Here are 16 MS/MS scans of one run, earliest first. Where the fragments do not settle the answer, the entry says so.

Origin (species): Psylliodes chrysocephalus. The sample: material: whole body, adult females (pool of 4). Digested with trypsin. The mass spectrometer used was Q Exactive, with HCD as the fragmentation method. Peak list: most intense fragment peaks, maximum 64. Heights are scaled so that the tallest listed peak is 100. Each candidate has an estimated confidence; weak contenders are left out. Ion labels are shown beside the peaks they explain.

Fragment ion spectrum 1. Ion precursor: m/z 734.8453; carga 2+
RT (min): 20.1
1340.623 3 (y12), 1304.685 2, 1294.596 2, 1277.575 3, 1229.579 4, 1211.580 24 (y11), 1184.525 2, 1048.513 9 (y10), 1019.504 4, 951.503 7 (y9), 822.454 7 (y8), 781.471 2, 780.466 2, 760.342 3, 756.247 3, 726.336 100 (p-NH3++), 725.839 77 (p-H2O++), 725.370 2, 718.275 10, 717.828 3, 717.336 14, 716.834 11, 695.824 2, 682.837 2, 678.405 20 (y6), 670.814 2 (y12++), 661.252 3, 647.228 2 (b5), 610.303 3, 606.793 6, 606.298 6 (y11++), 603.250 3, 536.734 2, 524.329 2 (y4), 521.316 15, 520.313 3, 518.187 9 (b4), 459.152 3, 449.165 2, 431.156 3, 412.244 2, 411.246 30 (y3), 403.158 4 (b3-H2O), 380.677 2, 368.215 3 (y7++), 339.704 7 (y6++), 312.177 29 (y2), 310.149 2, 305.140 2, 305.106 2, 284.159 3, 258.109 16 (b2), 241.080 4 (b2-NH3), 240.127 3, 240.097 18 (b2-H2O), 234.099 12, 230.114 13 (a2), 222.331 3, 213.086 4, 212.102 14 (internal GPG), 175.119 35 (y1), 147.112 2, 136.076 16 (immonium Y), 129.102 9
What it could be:
1. QEYD[Dehydrated]ESGPGIVHR (confidence 90%)

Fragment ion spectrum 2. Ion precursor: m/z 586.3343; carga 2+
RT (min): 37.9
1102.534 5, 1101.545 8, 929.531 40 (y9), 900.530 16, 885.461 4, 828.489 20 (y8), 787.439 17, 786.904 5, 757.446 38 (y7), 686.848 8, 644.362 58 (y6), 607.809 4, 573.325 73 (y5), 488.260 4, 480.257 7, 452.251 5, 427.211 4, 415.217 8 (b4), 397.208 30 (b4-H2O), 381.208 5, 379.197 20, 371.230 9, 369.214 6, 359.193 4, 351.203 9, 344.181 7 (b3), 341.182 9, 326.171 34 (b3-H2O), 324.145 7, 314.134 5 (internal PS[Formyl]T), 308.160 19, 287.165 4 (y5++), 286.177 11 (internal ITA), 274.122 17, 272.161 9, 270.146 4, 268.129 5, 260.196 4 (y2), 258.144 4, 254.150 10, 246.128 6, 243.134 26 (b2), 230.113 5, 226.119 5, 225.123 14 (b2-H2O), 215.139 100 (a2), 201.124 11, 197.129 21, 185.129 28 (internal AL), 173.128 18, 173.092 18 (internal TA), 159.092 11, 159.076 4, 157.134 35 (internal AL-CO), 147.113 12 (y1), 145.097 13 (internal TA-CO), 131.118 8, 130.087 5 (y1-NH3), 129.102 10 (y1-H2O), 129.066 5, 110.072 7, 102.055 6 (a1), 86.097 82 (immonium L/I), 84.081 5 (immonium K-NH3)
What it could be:
1. EITALAPS[Formyl]TIK (confidence 55%)
2. EITALAPST[Formyl]IK (confidence 35%)
The doubt is over which residue is modified.

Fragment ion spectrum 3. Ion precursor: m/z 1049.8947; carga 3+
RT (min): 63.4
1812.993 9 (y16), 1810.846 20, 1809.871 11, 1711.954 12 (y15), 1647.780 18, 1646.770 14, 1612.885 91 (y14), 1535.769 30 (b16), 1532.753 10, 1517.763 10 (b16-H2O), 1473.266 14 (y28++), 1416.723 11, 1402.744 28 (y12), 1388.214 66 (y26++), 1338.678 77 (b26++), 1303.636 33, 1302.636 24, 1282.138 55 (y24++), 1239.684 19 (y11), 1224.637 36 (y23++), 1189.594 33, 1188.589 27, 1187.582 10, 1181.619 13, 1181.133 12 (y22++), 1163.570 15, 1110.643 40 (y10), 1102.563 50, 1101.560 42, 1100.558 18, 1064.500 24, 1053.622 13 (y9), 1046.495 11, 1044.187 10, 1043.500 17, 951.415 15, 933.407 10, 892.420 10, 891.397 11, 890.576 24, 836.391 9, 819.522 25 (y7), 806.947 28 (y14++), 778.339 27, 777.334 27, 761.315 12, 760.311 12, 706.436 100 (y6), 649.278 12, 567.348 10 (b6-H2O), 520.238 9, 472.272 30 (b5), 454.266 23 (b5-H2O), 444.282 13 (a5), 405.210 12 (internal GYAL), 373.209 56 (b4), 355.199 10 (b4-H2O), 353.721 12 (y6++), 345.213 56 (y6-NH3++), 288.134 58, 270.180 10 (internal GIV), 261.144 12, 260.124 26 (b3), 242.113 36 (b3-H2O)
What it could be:
1. TTGIVLDSGD[Dehydrated]GVTHTVPIYEGYALPHAILR (confidence 55%)
2. TTGIVLDSGDGVT[Dehydrated]HTVPIYEGYALPHAILR (confidence 25%)
3. TTGIVLDSGDGVTHT[Dehydrated]VPIYEGYALPHAILR (confidence 5%)
The doubt is over which residue is modified.

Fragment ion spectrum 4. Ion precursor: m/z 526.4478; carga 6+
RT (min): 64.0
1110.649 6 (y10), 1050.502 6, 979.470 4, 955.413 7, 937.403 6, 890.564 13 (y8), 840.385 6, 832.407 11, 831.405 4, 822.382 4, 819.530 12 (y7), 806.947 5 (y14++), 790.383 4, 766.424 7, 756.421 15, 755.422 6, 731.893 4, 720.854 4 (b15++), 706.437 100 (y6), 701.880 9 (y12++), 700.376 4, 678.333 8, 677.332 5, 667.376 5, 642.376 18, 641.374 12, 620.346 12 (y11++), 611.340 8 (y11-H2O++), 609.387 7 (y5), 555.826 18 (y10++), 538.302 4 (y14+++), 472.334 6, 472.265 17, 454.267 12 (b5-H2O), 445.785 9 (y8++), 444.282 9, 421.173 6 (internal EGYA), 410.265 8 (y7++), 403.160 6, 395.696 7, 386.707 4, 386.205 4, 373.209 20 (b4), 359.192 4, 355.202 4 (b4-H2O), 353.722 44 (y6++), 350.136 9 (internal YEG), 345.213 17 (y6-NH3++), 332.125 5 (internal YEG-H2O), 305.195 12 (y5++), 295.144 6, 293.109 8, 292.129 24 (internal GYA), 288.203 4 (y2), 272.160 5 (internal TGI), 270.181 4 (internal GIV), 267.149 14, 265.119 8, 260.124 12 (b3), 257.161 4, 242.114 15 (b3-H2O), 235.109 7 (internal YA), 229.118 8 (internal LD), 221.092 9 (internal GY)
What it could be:
1. TTGIVLDSGDGVSHTVPIYEGYALPHAILR selected as M+2 (confidence 90%)

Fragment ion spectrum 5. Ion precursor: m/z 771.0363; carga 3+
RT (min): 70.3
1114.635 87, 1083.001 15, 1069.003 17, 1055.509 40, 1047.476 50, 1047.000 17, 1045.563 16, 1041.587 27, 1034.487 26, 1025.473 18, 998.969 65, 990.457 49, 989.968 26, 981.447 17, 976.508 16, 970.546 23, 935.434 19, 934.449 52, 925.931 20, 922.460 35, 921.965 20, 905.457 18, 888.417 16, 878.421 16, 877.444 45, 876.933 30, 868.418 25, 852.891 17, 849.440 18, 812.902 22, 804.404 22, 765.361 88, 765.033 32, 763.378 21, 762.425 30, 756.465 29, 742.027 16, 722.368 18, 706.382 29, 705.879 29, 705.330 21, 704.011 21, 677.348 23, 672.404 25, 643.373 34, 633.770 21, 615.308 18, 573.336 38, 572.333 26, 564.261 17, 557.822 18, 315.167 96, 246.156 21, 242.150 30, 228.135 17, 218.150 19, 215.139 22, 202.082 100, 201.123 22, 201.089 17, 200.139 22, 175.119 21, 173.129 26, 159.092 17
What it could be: unassigned

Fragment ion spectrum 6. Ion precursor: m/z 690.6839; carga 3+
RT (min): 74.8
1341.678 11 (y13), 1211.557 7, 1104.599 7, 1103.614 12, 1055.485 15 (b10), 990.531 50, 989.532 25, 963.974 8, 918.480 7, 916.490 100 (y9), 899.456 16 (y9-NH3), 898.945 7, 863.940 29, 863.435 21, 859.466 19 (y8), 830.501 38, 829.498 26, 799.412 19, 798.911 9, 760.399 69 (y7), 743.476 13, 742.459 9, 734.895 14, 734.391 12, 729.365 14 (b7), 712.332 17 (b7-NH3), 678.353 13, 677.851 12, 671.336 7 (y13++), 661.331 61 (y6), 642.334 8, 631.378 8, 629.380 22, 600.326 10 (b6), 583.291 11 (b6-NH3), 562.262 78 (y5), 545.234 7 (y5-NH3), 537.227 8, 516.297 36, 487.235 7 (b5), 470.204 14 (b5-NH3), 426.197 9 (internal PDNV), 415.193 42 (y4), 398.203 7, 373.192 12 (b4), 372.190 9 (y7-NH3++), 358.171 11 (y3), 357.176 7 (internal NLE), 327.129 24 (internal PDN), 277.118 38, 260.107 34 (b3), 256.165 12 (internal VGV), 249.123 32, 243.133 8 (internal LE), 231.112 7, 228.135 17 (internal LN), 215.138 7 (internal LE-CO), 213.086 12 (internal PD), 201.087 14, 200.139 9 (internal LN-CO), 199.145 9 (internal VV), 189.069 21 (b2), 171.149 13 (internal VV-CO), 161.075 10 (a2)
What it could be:
1. GMALNLEPDNVGVVVFGND[Dehydrated]K (confidence 85%)

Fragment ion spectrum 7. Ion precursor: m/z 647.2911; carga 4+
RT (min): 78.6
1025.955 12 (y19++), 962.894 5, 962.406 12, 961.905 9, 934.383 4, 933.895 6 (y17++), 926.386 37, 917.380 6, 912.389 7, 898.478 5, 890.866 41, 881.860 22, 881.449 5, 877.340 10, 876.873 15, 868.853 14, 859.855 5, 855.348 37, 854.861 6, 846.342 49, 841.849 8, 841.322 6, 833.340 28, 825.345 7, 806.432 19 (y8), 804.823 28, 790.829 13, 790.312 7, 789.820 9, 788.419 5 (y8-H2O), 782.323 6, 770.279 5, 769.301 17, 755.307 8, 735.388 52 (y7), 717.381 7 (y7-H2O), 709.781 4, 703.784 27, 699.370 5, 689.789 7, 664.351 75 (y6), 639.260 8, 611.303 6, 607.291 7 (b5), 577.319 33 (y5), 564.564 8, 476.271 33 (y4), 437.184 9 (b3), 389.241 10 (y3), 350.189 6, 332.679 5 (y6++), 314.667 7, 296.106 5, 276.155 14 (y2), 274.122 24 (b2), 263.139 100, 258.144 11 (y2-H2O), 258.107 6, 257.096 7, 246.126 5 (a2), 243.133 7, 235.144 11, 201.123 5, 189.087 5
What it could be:
1. LC[Carbamidomethyl]YVALDFEQEMATAAASTSLEK plus a calcium ion in place of two protons (+37.947 Da), site not determined (confidence 90%)

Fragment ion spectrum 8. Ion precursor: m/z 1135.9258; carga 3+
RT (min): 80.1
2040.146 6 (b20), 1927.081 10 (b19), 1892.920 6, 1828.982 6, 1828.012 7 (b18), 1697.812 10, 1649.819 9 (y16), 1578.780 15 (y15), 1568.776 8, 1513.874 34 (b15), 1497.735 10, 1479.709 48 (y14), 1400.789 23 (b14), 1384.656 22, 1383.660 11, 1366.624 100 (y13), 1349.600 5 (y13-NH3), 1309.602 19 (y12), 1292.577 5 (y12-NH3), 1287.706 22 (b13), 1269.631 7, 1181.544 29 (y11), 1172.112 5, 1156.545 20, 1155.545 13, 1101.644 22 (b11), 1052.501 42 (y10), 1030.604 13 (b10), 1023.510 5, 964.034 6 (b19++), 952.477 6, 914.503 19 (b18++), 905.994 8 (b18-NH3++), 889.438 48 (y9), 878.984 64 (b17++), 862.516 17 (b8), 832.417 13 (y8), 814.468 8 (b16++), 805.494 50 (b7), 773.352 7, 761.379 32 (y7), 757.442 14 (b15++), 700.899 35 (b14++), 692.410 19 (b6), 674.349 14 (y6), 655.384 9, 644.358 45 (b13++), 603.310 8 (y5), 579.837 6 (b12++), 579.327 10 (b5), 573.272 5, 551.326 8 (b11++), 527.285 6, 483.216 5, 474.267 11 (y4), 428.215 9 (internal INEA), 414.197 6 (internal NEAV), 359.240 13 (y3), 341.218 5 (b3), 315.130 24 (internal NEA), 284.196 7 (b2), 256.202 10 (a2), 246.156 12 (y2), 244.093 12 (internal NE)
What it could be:
1. [Carbamidomethyl]-ILGTHIIGPAAGELINEAVLGQEYGASAEDIAR (confidence 15%)
2. ILGTH[Carbamidomethyl]IIGPAAGELINEAVLGQEYGASAEDIAR (confidence 10%)
The doubt is over which residue is modified.

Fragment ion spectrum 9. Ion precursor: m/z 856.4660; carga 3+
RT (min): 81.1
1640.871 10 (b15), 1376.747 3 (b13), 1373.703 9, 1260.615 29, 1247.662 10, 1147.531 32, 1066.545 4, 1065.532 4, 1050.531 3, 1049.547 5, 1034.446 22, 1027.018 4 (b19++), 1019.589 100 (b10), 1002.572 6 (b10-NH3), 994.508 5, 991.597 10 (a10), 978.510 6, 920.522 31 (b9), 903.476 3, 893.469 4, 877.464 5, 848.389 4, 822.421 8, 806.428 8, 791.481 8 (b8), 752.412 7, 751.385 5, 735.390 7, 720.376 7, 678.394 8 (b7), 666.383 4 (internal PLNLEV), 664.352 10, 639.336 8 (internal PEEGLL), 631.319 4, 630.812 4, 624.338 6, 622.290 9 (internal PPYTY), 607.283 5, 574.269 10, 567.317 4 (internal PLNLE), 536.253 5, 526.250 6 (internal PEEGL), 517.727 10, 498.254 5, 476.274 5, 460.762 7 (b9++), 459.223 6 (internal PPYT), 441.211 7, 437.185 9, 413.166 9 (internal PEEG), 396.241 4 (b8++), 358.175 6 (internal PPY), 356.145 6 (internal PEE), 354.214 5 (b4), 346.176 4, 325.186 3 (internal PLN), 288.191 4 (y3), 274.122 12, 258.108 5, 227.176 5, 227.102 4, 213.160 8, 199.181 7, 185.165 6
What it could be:
1. KGPAPLNLEVPPYTYPEEGLLIVG selected as M+1 (confidence 90%)

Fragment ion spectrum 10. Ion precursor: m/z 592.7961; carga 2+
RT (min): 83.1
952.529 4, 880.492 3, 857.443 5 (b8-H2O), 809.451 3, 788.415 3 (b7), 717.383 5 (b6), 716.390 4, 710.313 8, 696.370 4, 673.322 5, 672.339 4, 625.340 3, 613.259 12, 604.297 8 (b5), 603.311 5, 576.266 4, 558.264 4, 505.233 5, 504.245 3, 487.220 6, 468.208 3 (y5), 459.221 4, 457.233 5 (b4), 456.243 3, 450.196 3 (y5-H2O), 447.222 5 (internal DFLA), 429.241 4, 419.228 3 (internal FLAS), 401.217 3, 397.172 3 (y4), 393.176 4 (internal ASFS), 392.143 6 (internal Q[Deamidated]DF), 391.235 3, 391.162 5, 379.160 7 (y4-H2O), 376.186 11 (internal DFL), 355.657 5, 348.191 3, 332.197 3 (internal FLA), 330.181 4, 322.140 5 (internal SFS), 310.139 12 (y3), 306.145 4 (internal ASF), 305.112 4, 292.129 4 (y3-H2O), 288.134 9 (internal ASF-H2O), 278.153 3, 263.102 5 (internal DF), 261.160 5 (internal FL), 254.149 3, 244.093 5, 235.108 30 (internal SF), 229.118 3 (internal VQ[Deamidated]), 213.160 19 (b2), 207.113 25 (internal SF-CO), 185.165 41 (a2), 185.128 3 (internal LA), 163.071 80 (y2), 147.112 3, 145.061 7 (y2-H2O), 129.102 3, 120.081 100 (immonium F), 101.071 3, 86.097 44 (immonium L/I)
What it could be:
1. LVQ[Deamidated]DFLASFSG (confidence 95%)

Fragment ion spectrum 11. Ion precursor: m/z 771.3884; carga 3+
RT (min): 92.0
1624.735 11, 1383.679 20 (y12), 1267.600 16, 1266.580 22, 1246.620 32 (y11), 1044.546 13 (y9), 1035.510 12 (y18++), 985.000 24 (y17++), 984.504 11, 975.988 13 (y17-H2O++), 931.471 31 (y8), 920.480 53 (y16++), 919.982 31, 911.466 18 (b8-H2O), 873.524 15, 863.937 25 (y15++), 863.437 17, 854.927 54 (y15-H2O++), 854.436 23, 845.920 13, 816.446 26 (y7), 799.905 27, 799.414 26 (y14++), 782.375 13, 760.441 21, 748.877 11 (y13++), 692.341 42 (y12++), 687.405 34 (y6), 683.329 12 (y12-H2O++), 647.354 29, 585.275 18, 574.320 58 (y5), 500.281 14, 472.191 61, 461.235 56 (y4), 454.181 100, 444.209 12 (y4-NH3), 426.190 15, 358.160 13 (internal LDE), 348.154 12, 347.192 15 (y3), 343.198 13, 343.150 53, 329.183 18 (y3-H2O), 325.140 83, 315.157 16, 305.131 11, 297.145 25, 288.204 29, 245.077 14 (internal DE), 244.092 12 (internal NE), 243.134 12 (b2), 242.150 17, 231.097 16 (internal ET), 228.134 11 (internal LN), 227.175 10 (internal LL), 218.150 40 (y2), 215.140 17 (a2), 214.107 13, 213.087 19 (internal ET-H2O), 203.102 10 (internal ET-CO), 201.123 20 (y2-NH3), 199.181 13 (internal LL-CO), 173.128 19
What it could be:
1. LETELQ[Deamidated]TLHSDLDELLNEAK (confidence 70%)
2. LETELQTLHSDLDELLNEAK selected as M+1 (confidence 10%)
Deamidation and a 13C precursor both add about 1 Da.

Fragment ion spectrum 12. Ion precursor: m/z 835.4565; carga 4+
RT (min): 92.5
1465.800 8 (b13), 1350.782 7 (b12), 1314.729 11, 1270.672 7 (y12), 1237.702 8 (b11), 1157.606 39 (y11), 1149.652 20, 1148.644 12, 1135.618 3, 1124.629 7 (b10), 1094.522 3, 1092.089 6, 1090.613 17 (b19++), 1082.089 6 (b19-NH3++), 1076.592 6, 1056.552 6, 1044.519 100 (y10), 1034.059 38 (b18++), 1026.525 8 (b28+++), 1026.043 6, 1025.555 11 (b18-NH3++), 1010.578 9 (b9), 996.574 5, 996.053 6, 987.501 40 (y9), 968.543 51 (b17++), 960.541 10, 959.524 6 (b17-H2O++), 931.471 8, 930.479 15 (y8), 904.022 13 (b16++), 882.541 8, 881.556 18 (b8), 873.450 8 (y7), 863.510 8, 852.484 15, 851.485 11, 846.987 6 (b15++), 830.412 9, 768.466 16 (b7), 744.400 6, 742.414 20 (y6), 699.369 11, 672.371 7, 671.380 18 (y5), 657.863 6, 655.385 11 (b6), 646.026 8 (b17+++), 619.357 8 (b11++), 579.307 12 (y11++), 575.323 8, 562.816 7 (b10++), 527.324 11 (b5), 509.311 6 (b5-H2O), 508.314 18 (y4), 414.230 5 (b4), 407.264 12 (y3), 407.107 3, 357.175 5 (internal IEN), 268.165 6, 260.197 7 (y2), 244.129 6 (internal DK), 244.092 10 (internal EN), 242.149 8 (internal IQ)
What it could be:
1. VADKIQLIENLLDKVNEMIIGGGMAYTFLK selected as M+2 (confidence 99%)

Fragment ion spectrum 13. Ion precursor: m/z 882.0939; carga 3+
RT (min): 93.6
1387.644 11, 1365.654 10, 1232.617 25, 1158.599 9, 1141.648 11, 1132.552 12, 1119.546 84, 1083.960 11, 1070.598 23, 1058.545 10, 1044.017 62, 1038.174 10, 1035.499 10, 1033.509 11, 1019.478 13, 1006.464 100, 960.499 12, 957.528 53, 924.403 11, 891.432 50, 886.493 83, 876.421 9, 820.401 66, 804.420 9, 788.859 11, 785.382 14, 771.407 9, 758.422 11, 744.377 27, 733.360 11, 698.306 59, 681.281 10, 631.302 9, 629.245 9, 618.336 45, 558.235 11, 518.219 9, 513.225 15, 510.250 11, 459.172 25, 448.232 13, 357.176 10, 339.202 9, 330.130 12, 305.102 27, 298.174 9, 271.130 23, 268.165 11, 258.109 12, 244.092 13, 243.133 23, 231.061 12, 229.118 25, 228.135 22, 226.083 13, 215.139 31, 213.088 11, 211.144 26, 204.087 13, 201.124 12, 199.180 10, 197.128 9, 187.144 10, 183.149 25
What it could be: unknown

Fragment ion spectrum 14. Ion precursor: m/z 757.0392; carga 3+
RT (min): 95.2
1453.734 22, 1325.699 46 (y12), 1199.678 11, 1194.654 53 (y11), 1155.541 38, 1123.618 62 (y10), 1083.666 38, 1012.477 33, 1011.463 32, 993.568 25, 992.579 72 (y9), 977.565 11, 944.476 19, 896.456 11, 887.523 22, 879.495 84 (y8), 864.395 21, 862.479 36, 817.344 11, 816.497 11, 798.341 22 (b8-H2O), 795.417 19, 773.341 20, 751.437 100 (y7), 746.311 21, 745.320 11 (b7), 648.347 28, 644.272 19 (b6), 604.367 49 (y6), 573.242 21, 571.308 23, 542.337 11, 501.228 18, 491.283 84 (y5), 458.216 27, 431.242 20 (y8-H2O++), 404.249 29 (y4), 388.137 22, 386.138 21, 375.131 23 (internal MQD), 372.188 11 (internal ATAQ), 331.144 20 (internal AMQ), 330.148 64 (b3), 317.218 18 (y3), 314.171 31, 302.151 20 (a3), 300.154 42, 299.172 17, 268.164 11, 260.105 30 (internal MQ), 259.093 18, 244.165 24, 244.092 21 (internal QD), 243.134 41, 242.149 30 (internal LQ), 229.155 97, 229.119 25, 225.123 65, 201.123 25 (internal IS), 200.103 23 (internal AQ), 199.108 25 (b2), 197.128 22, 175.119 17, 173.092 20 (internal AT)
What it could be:
1. [Formyl]-VAMQDATAQMAMLQFISSGLK (confidence 85%)

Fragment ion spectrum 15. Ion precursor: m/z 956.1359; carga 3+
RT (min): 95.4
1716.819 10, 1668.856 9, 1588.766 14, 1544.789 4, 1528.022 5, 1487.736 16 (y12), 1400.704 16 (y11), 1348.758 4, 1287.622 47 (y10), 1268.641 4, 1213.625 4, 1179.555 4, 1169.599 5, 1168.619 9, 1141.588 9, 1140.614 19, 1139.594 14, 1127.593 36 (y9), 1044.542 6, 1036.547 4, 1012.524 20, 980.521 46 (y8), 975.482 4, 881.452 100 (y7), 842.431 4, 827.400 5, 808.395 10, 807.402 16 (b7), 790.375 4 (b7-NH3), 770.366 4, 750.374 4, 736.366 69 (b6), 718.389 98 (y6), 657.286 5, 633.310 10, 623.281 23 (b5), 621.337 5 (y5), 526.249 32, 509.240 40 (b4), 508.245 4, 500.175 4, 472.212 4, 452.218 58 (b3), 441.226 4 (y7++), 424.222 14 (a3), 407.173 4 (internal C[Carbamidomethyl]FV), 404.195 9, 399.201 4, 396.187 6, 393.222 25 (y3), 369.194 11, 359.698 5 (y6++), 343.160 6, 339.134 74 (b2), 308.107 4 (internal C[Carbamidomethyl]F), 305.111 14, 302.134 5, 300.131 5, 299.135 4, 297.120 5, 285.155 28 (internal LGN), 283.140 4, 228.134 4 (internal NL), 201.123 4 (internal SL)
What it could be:
1. [Formyl]-YFLGNLASGGAAGATSLC[Carbamidomethyl]FVYPLDFAR (confidence 90%)

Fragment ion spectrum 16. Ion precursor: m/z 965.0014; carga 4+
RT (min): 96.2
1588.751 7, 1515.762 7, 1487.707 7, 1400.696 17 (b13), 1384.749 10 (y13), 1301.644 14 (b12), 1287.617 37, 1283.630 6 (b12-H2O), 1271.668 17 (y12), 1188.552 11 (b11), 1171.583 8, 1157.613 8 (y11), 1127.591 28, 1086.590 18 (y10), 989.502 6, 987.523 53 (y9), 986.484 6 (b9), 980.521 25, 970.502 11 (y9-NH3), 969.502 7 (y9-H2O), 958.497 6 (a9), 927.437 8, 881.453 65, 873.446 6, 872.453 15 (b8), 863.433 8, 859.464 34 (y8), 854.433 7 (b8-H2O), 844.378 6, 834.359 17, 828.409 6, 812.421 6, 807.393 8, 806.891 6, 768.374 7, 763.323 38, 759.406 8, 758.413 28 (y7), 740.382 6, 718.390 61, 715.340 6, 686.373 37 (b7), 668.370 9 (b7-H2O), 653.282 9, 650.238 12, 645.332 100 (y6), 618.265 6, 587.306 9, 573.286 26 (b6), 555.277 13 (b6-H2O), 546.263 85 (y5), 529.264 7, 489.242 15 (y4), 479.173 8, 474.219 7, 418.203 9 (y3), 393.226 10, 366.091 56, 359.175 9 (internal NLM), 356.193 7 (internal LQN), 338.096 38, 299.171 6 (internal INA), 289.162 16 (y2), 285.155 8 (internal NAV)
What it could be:
1. VADSSLIWNSDLVETLELQNLMINAVQTIVGAENR selected as M+1 (confidence 95%)